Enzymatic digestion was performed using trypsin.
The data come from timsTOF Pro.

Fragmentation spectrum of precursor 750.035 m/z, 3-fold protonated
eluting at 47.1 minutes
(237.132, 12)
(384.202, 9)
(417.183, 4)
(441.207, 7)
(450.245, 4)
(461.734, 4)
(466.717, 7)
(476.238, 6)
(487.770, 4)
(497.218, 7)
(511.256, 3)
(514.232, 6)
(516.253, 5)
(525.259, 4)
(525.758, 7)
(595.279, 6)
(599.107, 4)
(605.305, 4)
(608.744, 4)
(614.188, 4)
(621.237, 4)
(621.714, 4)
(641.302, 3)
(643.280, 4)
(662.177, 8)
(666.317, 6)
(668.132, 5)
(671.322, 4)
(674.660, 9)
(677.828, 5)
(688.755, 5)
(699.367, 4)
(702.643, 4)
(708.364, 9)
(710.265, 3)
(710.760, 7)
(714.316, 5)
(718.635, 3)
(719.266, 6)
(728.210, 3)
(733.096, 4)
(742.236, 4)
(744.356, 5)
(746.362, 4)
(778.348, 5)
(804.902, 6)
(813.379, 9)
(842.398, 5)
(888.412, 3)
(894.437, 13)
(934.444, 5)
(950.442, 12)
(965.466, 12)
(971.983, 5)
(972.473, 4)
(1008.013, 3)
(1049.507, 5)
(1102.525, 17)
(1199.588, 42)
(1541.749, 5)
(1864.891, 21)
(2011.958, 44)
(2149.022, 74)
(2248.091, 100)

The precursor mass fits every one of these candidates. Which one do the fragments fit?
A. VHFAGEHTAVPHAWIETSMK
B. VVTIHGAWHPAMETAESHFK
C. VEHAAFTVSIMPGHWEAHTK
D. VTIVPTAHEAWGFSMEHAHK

A, VHFAGEHTAVPHAWIETSMK. Ion matches (b and y): 17 for A, 1 for B, 2 for C and 1 for D.

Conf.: very strong
Fragment annotation: prec at 2248.09; y19 at 2149.02; y18 at 2011.96; y10 at 1199.59; y17 at 1864.89; y9 at 1102.53; y7 at 894.44; b2 at 237.13; b9 at 950.44; y8 at 965.47; b3 at 384.20; y6 at 708.36; b9-H2O(2+) at 466.72; y5 at 595.28; b10-H2O(2+) at 516.25; b7 at 778.35; b13(2+) at 677.83; b10 at 1049.51; prec-NH3(3+) at 744.36; b10(2+) at 525.26; y18(3+) at 671.32; b6 at 641.30; y16-H2O(2+) at 888.41